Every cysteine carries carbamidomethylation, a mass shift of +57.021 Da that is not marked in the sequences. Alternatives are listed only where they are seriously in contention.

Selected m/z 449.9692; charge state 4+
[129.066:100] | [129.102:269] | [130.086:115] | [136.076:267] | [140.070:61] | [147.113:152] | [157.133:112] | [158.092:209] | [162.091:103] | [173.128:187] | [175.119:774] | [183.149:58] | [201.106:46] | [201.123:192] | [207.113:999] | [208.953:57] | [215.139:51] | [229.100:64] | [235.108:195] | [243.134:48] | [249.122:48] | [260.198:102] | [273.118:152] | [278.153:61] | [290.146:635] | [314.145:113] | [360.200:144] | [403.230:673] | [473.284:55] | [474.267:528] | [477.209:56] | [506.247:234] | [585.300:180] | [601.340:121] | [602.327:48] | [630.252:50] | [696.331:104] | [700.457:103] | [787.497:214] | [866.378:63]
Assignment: SFEEHVHSLEQAIDR
Conf.: 99%
Could also be: -
Mods: none
Elemental formula: C77H117N23O27
Theoretical neutral mass: 1795.8489 Da
Intensity explained: 65%
Backbone bonds with an ion: 9 of 14
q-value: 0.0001
Residues whose order the peaks leave open: S1-F2, E3-H5, V6-H7, L9-E10
Matched peaks: y1-NH3 (158.092) | internal-SL-CO (173.128) | y1 (175.119) | internal-SL (201.123) | a2 (207.113) | internal-LE-CO (215.139) | b2 (235.108) | internal-LE (243.134) | y2-NH3 (273.118) | y2 (290.146) | y3 (403.230) | y4 (474.267) | b8++ (477.209) | y5-NH3 (585.300) | y5 (602.327) | b5 (630.252) | b7 (866.378)

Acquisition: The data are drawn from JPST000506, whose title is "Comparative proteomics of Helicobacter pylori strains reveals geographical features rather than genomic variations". The digesting enzyme was trypsin.